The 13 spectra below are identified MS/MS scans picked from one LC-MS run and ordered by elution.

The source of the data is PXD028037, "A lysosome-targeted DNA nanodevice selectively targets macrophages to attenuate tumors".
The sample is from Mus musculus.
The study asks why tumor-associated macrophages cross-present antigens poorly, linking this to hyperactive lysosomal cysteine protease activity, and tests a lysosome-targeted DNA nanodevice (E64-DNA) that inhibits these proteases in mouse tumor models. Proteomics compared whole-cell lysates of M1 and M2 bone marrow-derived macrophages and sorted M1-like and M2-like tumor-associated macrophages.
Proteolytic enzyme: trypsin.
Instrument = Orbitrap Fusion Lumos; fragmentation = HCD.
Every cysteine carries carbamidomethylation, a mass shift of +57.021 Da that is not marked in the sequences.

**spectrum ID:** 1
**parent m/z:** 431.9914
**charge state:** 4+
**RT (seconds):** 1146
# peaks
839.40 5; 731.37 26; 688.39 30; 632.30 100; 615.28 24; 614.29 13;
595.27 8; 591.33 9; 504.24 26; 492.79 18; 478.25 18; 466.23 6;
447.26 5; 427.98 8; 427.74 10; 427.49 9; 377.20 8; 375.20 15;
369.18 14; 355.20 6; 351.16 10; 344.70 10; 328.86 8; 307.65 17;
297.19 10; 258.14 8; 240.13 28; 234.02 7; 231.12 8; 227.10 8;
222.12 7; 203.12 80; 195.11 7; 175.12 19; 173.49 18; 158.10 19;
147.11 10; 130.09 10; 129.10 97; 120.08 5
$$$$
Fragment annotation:
  147.11 y1 +K
  377.20 y3 +TE
  478.25 y4 +T
  591.33 y5 +L
  688.39 y6 +P
  344.70 y6++
  492.79 y9++ +PAK
  328.86 y9+++
  258.14 b2 +EK
  129.10 y1-H2O
  130.09 y1-NH3
  231.12 y4-NH3++
  240.13 b2-H2O
  369.18 b3-H2O
  466.23 b4-H2O
  595.27 b5-H2O
  427.49 precursor-H2O++++
  427.74 precursor-NH3++++
  297.19 internal KPA
  355.20 internal KEP
  427.98 precursor-NH3++++ isotope
Peptide call: EKEPEKPAKPLTTEK
ID confidence: near certain, 99%
Formula: C76H129N19O26
Precursor mass error: +0.5 ppm
Matched intensity: 45%
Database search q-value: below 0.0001
Species: Mus musculus

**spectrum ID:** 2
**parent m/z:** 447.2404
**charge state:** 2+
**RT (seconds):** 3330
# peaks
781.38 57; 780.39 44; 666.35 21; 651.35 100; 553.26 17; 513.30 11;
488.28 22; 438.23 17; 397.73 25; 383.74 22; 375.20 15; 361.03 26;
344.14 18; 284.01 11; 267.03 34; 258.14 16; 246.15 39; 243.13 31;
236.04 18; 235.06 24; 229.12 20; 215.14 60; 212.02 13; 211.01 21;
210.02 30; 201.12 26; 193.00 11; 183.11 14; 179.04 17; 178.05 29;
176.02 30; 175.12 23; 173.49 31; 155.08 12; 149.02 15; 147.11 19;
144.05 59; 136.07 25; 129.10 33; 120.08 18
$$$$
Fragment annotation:
  175.12 y1 +R
  246.15 y2 +A
  375.20 y3 +E
  488.28 y4 +I
  651.35 y5 +Y
  780.39 y6 +E
  243.13 b2 +IE
  215.14 a2
  438.23 precursor-H2O++
  136.07 imm Y
Peptide call: IEYIEAR
ID confidence: near certain, 99%
Formula: C40H64N10O13
Precursor mass error: +0.9 ppm
Matched intensity: 35%
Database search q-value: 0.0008
Species: Mus musculus

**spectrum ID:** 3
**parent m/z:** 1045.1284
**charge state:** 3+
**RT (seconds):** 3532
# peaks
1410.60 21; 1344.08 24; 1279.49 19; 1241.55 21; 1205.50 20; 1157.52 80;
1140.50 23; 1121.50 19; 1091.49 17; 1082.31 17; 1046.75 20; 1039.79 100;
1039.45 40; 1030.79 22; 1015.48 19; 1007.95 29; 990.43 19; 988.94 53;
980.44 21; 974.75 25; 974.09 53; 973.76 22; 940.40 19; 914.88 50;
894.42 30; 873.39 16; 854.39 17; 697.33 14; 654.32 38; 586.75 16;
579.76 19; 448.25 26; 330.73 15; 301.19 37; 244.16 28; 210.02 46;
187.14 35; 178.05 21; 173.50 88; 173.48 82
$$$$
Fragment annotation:
  244.16 y2 +PK
  301.19 y3 +G
  448.25 y4 +F
  1157.52 y10
  914.88 y15++
  1140.50 y19++
  654.32 b7
  854.39 b9 +AE
  988.94 b18++
  980.44 b18-NH3++
  187.14 a2
  1039.45 precursor-NH3+++
  1039.79 precursor-NH3+++ isotope
Peptide call: TLTSGGHAEHEGKPYCNHPCYSAMFGPK
ID confidence: very likely, 90%
Formula: C135H197N39O42S3
Precursor mass error: -0.2 ppm
Matched intensity: 43%
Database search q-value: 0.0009
Species: Mus musculus

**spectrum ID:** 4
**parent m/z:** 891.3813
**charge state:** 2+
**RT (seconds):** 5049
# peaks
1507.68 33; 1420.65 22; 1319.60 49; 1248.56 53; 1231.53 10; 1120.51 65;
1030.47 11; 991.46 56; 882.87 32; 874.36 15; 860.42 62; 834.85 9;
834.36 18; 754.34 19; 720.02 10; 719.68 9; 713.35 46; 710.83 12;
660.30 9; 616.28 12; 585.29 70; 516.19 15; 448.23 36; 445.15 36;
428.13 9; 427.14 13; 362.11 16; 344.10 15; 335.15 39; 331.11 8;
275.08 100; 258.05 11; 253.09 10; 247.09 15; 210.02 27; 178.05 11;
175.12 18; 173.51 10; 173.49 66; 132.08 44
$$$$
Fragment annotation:
  175.12 y1 +R
  335.15 y2 +C
  448.23 y3 +I
  585.29 y4 +H
  713.35 y5 +Q
  860.42 y6 +F
  991.46 y7 +M
  1120.51 y8 +E
  1248.56 y9 +Q
  1319.60 y10 +A
  660.30 y10++
  1420.65 y11 +T
  710.83 y11++
  1507.68 y12 +S
  754.34 y12++
  834.36 y13++ +C
  275.08 b2 +NC
  362.11 b3 +S
  1231.53 y9-NH3
  258.05 b2-NH3
  344.10 b3-H2O
  445.15 b4-H2O
  516.19 b5-H2O
  247.09 a2
  882.87 precursor-NH3++
Peptide call: NCSTAQEMFQHICR
ID confidence: near certain, 99%
Formula: C71H112N24O24S3
Precursor mass error: +2.1 ppm
Matched intensity: 76%
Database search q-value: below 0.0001
Species: Mus musculus

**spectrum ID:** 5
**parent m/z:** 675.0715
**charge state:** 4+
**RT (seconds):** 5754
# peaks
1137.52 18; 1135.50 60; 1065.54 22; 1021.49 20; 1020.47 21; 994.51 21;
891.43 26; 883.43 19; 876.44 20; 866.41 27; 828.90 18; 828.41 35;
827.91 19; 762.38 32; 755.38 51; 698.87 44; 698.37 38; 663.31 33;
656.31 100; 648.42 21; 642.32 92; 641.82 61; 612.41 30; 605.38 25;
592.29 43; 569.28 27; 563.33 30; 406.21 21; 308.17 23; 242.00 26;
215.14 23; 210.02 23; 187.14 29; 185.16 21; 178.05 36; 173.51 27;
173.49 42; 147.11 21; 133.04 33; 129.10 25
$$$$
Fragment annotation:
  147.11 y1 +K
  406.21 y3 +CV
  569.28 y4 +Y
  656.31 y5 +S
  755.38 y6 +V
  883.43 y7 +Q
  592.29 b11++
  641.82 b12++ +V
  698.37 b13++ +I
  827.91 b16++ +SDG
  1021.49 b19++ +CQV
  129.10 y1-H2O
  866.41 y7-NH3
  1137.52 b21-H2O++
  133.04 imm C(cam)
  642.32 b12++ isotope
  698.87 b13++ isotope
  828.41 b16++ isotope
Peptide call: KCPGGFSQHLAVISDGCQVSYCVK
ID confidence: very likely, 90%
Formula: C115H181N33O36S3
Precursor mass error: +2.2 ppm
Matched intensity: 53%
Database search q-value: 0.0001
Species: Mus musculus

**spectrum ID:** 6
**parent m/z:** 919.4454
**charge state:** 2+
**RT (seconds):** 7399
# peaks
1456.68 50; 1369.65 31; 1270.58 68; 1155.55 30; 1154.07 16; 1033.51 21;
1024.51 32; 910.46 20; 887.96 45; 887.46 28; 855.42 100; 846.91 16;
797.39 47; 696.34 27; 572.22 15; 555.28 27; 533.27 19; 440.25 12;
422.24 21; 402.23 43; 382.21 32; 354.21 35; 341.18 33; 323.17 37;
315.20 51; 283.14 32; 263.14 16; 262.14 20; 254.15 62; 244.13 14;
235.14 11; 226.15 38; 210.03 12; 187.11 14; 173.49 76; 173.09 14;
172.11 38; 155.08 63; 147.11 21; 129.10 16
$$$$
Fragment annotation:
  147.11 y1 +K
  315.20 y3 +PA
  402.23 y4 +S
  533.27 y5 +M
  696.34 y6 +Y
  797.39 y7 +T
  1024.51 y9 +NI
  1155.55 y10 +M
  1270.58 y11 +D
  1369.65 y12 +V
  1456.68 y13 +S
  855.42 y16++ +PGV
  283.14 b4
  382.21 b5 +V
  129.10 y1-H2O
  846.91 y16-NH3++
  354.21 a5
  155.08 internal PG
  187.11 internal VS
  244.13 internal GVS
  254.15 internal PGV
  341.18 internal PGVS
  440.25 internal PGVSV
  555.28 internal PGVSVD
Peptide call: GAPGVSVDMNITYMSPAK
ID confidence: near certain, 99%
Formula: C79H128N20O26S2
Precursor mass error: +0.7 ppm
Matched intensity: 67%
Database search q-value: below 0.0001
Species: Mus musculus

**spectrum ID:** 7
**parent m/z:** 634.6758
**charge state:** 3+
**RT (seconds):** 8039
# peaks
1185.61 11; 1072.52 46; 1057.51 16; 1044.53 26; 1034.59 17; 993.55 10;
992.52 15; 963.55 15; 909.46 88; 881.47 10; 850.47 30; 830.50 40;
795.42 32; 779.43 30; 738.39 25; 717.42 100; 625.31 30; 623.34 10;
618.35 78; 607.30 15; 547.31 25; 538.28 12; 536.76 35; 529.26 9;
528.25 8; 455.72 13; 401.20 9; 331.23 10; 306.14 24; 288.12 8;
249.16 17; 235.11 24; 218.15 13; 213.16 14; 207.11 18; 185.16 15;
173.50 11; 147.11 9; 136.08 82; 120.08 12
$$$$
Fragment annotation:
  147.11 y1 +K
  218.15 y2 +A
  331.23 y3 +I
  547.31 y5 +SE
  618.35 y6 +A
  717.42 y7 +V
  830.50 y8 +L
  538.28 b4
  625.31 b5 +S
  738.39 b6 +L
  795.42 b7 +G
  909.46 b8 +N
  1072.52 b9 +Y
  536.76 b9++
  1185.61 b10 +L
  607.30 b5-H2O
  528.25 b9-NH3++
  881.47 a8
  1044.53 a9
  185.16 internal LV-CO
  213.16 internal LV
  288.12 internal ASE
  401.20 internal ASEI
  120.08 imm F
  136.08 imm Y
Peptide call: RAFYSLGNYLVASEIAK
ID confidence: near certain, 99%
Formula: C88H136N22O25
Precursor mass error: +0.5 ppm
Matched intensity: 74%
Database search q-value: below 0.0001
Species: Mus musculus

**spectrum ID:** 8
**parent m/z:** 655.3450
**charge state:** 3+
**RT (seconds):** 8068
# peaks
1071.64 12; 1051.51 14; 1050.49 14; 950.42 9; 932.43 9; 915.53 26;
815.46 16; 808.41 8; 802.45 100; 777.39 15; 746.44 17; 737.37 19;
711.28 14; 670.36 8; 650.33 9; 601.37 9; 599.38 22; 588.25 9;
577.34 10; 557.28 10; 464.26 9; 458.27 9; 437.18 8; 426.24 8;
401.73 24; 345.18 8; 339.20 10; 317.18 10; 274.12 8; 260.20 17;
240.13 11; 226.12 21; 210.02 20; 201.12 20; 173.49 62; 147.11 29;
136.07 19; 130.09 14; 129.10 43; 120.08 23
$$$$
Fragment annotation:
  147.11 y1 +K
  464.26 y4 +SMV
  577.34 y5 +L
  802.45 y7 +PQ
  401.73 y7++
  915.53 y8 +L
  458.27 y8++
  1071.64 y10 +GV
  345.18 b4
  950.42 b10
  129.10 y1-H2O
  130.09 y1-NH3
  426.24 b5-H2O
  932.43 b10-H2O
  317.18 a4
  339.20 internal LPQ
  557.28 internal PQLSM
Peptide call: TSGVVTSCTGVLPQLSMVK
ID confidence: very likely, 90%
Formula: C83H146N22O28S2
Precursor mass error: +0.7 ppm
Matched intensity: 47%
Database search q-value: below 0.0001
Species: Mus musculus

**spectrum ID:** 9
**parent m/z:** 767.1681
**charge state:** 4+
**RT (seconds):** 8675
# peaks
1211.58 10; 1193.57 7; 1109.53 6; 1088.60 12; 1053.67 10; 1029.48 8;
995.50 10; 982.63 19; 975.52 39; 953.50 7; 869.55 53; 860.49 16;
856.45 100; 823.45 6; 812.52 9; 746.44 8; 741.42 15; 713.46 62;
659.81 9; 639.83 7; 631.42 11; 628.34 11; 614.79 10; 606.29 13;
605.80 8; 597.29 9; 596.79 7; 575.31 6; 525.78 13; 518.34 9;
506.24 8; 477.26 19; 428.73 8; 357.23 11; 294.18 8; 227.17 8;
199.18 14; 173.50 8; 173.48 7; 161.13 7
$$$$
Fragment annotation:
  713.46 y7
  357.23 y7++
  812.52 y8 +V
  869.55 y9 +G
  982.63 y10 +L
  1053.67 y11 +A
  628.34 b6
  741.42 b7 +L
  856.45 b8 +D
  428.73 b8++
  953.50 b9 +P
  477.26 b9++
  525.78 b10++ +P
  575.31 b11++ +V
  518.34 y11-H2O++
  199.18 internal IL-CO
  227.17 internal IL
  294.18 internal PPV
Peptide call: RPSSSILDPPVSSGTASSSAQALGVPLATIAK
ID confidence: very likely, 90%
Formula: C132H225N37O46
Precursor mass error: +0.9 ppm
Matched intensity: 63%
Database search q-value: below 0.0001

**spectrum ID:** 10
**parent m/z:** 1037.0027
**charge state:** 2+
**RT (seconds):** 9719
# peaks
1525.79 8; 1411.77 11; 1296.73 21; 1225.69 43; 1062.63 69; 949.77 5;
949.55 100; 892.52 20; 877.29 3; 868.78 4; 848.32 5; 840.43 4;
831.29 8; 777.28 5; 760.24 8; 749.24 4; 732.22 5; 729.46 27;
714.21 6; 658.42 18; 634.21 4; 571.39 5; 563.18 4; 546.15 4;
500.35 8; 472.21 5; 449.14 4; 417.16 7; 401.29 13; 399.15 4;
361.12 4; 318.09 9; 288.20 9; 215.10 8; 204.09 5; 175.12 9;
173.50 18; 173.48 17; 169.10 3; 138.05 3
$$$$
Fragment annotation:
  175.12 y1 +R
  288.20 y2 +L
  401.29 y3 +I
  500.35 y4 +V
  571.39 y5 +A
  658.42 y6 +S
  729.46 y7 +A
  892.52 y8 +Y
  949.55 y9 +G
  1062.63 y10 +L
  1225.69 y11 +Y
  1296.73 y12 +A
  1411.77 y13 +D
  1525.79 y14 +N
  215.10 b2 +VD
  417.16 b4 +SD
  777.28 b7 +MND
  848.32 b8 +A
  399.15 b4-H2O
  760.24 b7-NH3
  831.29 b8-NH3
  318.09 internal DSD
  361.12 internal DMN
  449.14 internal DSDM
Peptide call: VDSDMNDAYLGYASAVILR
ID confidence: near certain, 99%
Formula: C90H141N23O31S
Precursor mass error: +1.2 ppm
Matched intensity: 81%
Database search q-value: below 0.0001

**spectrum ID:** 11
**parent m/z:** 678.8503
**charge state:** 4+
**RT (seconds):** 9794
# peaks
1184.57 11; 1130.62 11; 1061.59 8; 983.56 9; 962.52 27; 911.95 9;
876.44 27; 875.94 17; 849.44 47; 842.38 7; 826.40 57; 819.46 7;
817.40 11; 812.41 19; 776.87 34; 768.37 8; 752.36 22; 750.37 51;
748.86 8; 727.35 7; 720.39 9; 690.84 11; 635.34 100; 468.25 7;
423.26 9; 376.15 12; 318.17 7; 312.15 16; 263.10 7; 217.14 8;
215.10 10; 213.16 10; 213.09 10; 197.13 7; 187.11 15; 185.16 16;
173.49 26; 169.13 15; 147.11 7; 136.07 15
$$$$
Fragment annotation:
  147.11 y1 +K
  423.26 y3 +YL
  635.34 y5 +PD
  318.17 y5++
  750.37 y6 +D
  849.44 y7 +V
  962.52 y8 +L
  1061.59 y9 +V
  263.10 b2 +DF
  727.35 b6
  842.38 b7 +D
  1184.57 b10 +KVD
  690.84 b12++ +PV
  776.87 b14++ +DG
  826.40 b15++ +V
  875.94 b16++ +V
  817.40 b15-H2O++
  169.13 internal PV-CO
  185.16 internal VL-CO
  187.11 internal VD-CO
  197.13 internal PV
  213.09 internal DP
  213.16 internal VL
  215.10 internal VD
  312.15 internal VDP
  376.15 internal PDY
  468.25 internal PVDGV
  136.07 imm Y
  876.44 b16++ isotope
Peptide call: DFVDHLDKVDPVDGVVLVDPDYLK
ID confidence: near certain, 99%
Formula: C124H190N28O40
Precursor mass error: +1.0 ppm
Matched intensity: 81%
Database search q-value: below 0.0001
Species: Mus musculus

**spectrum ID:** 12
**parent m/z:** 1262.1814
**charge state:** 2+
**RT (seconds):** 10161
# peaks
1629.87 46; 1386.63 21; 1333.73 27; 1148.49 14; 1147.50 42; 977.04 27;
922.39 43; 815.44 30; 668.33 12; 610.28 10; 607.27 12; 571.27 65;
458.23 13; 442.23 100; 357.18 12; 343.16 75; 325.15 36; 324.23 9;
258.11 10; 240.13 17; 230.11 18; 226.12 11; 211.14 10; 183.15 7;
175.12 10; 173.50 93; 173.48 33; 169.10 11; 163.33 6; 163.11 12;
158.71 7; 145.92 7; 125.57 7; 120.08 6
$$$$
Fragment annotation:
  175.12 y1 +R
  1333.73 y12
  1629.87 y16
  815.44 y16++
  343.16 b3 +[+42.0106]-ATQ
  442.23 b4 +V
  571.27 b5 +E
  668.33 b6 +P
  325.15 b3-H2O
  169.10 internal PA
  226.12 internal PAG
  230.11 internal TQ
  324.23 internal PLL
  357.18 internal QVE
Peptide call: [+42.0106]-ATQVEPLLPAGAPLLQAEEHGLAR
ID confidence: very likely, 90%
Formula: C112H183N31O35
Precursor mass error: -0.4 ppm
Matched intensity: 54%
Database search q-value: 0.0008
Species: Mus musculus

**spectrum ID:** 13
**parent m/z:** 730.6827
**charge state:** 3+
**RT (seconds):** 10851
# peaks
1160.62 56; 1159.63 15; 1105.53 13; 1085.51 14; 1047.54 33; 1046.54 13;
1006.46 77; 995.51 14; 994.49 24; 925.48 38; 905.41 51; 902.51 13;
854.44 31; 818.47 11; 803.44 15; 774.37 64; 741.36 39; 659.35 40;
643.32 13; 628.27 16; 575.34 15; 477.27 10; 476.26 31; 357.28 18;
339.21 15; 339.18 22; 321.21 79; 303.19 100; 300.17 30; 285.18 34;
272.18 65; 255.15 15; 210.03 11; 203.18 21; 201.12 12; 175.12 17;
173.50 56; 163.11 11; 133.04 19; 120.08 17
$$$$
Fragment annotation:
  175.12 y1 +R
  659.35 y5
  774.37 y6 +D
  905.41 y7 +M
  1006.46 y8 +T
  1105.53 y9 +V
  628.27 b5
  741.36 b6 +L
  854.44 b7 +I
  925.48 b8 +A
  1085.51 b9 +C
  643.32 b11++ +VT
  201.12 a2
  120.08 imm F
  133.04 imm C(cam)
Peptide call: DIFHDLIACVTMDNLQER
ID confidence: near certain, 99%
Formula: C93H148N26O31S2
Precursor mass error: +0.8 ppm
Matched intensity: 39%
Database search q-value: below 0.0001
Species: Mus musculus